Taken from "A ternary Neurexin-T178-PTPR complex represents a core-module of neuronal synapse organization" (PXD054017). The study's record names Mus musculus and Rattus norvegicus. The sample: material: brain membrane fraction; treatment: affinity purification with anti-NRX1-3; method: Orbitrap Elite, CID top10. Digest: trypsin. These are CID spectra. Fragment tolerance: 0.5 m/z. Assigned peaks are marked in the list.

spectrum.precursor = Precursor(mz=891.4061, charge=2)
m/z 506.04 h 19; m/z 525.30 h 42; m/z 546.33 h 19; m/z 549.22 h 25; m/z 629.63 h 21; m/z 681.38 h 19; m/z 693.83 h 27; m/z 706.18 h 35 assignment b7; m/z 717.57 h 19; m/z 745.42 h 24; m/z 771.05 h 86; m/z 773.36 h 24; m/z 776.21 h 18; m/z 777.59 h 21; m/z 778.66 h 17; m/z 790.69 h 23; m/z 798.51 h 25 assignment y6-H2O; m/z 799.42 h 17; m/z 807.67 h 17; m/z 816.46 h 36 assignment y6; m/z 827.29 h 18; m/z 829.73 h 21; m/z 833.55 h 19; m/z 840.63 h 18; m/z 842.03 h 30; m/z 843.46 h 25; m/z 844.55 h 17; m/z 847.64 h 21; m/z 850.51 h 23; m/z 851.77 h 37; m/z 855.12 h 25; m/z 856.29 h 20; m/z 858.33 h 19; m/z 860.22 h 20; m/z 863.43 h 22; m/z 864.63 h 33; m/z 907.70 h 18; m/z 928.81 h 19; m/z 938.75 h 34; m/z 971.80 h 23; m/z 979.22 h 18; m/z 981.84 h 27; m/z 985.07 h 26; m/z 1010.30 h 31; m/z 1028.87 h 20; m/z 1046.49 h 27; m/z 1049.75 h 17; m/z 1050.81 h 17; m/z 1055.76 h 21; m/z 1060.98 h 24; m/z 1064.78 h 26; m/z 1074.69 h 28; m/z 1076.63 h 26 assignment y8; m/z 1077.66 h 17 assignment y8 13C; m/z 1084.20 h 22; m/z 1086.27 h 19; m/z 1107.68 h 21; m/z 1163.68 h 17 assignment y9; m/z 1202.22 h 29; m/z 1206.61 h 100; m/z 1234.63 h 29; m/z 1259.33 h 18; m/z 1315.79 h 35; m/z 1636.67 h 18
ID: [+27.9949]-YSVAGLSPYSDYEFR
Estimated confidence: unlikely
Alternative assignments: nothing close
Neutral mass: 1780.798 Da